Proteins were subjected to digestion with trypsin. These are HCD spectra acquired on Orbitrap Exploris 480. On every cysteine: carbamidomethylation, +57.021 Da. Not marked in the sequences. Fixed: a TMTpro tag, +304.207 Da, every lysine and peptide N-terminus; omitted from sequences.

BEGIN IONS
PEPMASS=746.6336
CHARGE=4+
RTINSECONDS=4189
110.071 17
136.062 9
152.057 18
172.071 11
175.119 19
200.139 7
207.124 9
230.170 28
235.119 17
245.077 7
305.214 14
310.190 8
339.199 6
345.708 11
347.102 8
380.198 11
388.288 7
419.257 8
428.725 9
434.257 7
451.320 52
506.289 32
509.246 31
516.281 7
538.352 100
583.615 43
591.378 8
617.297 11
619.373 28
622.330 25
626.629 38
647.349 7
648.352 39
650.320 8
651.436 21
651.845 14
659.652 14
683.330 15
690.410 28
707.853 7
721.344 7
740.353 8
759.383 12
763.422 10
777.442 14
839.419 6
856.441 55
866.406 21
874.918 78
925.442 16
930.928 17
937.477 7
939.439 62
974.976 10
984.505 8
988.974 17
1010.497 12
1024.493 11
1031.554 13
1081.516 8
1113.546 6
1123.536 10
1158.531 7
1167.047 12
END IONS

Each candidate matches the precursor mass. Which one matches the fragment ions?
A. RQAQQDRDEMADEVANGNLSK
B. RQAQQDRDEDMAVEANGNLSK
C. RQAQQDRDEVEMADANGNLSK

Answer: A, RQAQQDRDEMADEVANGNLSK. Totals of matched b and y ions: 18 for A, 16 for B and 14 for C.

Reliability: confident
Annotated peaks: y1 = 451.320, y2 = 538.352, y3 = 651.436, b6 = 1031.554, b6²⁺ = 516.281, b8²⁺ = 651.845, b12²⁺ = 874.918, b12³⁺ = 583.615, b13²⁺ = 939.439, b13³⁺ = 626.629, b14²⁺ = 988.974, b14³⁺ = 659.652, b15²⁺ = 1024.493, b15³⁺ = 683.330, b16²⁺ = 1081.516, b16³⁺ = 721.344, b17³⁺ = 740.353, b18²⁺ = 1167.047, b9-NH3²⁺ = 707.853, b12-NH3²⁺ = 866.406, b13-NH3²⁺ = 930.928, b18-NH3²⁺ = 1158.531, int. NG = 172.071, int. DE = 245.077, cleaved tag = 305.214
Likely interfering peptide: NSIASCADEQPHIGNYR/3 at m/z 746.03, with y1 = 175.119, b2 = 506.289, y4 = 509.246, b3 = 619.373, y5 = 622.330, b4 = 690.410, b5 = 777.442, y7 = 856.441, b6 = 937.477, y8 = 984.505, y9 = 1113.546, b8 = 1123.536